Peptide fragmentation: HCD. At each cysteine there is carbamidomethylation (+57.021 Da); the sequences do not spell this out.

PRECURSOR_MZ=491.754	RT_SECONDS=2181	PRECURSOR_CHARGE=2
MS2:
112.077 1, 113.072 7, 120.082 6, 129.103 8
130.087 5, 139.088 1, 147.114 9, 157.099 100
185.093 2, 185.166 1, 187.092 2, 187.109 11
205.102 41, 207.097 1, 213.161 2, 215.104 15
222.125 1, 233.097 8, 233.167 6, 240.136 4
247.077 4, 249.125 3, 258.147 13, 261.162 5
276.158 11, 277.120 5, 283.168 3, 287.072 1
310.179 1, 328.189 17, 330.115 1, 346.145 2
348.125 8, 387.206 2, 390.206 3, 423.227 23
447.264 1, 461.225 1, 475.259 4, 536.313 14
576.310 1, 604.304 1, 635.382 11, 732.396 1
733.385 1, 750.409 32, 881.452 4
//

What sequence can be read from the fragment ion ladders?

For precursor m/z 491.754 and charge 2+: neutral mass 981.493 Da.

y series, C-terminal end first, starting from the mass of water plus a proton (19.018):
y1 147.114: +128.096 = K
y2 276.158: +129.044 = E
y3 423.227: +147.069 = F
y4 536.313: +113.086 = L/I
y5 635.382: +99.069 = V
y6 750.409: +115.027 = D
y7 881.452: +131.043 = M
The whole peptide (MH+) lies 101.05 above the last y ion, matching T

b series, N-terminal end first, starting from the mass of a proton (1.007):
b2 233.097: +232.090 = maybe M + T; order not shown
b3 348.125: +115.028 = D

Peptide match TMDVLFEK; calc. mass 981.484 Da. Telling L from I takes more than these masses.

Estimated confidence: confident, 99%
Peak annotations: {"y(1)": 147.114, "y(2)": 276.158, "y(3)": 423.227, "y(4)": 536.313, "y(5)": 635.382, "y(6)": 750.409, "y(7)": 881.452, "b(2)": 233.097, "b(3)": 348.125, "y(1)-H2O": 129.103, "y(1)-NH3": 130.087, "y(2)-H2O": 258.147, "y(6)-H2O": 732.396, "y(6)-NH3": 733.385, "b(3)-H2O": 330.115, "a(2)": 205.102, "int. VL-CO": 185.166, "int. DV-CO": 187.109, "int. VL": 213.161, "int. DV": 215.104, "int. LF-CO": 233.167, "int. MD": 247.077, "int. FE-CO": 249.125, "int. LF": 261.162, "int. FE": 277.120, "int. DVL": 328.189, "int. MDV": 346.145, "int. LFE": 390.206, "int. DVLF": 475.259, "imm F": 120.082}